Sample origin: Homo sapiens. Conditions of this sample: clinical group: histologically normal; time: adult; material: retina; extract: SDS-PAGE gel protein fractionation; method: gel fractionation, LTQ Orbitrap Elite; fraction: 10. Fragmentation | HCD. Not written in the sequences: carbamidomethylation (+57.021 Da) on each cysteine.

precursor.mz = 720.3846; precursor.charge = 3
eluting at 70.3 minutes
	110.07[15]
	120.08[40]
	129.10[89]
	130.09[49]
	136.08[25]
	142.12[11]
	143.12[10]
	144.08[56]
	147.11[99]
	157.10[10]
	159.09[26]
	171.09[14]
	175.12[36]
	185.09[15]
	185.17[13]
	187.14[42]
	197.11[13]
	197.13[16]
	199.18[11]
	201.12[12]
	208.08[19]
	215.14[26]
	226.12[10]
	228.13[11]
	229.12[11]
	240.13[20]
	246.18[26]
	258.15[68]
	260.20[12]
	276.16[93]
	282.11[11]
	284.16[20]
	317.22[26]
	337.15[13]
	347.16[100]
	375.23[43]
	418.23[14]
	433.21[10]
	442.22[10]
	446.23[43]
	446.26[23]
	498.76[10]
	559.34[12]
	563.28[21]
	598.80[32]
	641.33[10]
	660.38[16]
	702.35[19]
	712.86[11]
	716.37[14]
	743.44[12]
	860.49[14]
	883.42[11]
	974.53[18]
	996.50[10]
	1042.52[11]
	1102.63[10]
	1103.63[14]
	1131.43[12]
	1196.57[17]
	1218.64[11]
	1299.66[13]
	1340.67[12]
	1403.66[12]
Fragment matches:
y1 +K: 147.11
y2 +V: 246.18
y3 +A: 317.22
y4 +E: 446.26
y5 +L: 559.34
y6 +T: 660.38
y8 +SL: 860.49
y9 +N: 974.53
y10 +K: 1102.63
b10: 1299.66
y1-H2O: 129.10
y1-NH3: 130.09
b10-H2O++: 641.33
immonium W: 159.09
ID: TAQWLRWDKNSLTLEAVK - fairly confident
Mods: none | Calculated mass: 2158.1535 Da | Matched intensity: 28% | Bond coverage: 9 of 17